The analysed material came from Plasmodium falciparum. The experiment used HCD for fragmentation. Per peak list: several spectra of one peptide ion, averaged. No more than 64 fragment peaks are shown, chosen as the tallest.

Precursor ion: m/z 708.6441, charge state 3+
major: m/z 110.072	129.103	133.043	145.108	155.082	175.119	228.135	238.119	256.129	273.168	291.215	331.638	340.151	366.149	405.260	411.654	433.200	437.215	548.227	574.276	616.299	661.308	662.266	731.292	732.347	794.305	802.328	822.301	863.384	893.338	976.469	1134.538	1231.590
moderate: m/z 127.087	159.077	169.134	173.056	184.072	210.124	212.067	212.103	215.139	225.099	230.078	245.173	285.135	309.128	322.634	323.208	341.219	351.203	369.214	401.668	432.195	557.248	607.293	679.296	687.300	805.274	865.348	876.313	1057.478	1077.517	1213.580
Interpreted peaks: y1+ 175.119, y3+ 437.215, y4+ 574.276, y5+ 661.308, y6+ 732.347, y7+ 863.384, y7++ 432.195, y8+ 976.469, y9+ 1077.517, y10+ 1134.538, y11+ 1231.590, y11++ 616.299, b1+ 273.168, b2+ 433.200, b3+ 548.227, b4+ 662.266, b5+ 822.301, b6+ 893.338, y4-NH3+ 557.248, y11-H2O+ 1213.580, y11-H2O++ 607.293, b5-NH3+ 805.274, b6-NH3+ 876.313, a1+ 245.173, a5+ 794.305, a6+ 865.348, internal PG-CO 127.087, internal PG 155.082, internal GT 159.077, internal TL 215.139, internal SH 225.099, internal DN 230.078, internal PGT-H2O 238.119, internal PGT 256.129, internal HF 285.135, internal PGTL 369.214, immonium H 110.072, immonium C(cam) 133.043, whole tag 145.108
Peptide candidates:
- [iTRAQ4plex]-QC[Carbamidomethyl]DNC[Carbamidomethyl]APGTLMASHFDR, almost certain, 99%
Theoretical neutral mass: 2122.9105 Da | Explained intensity: 68%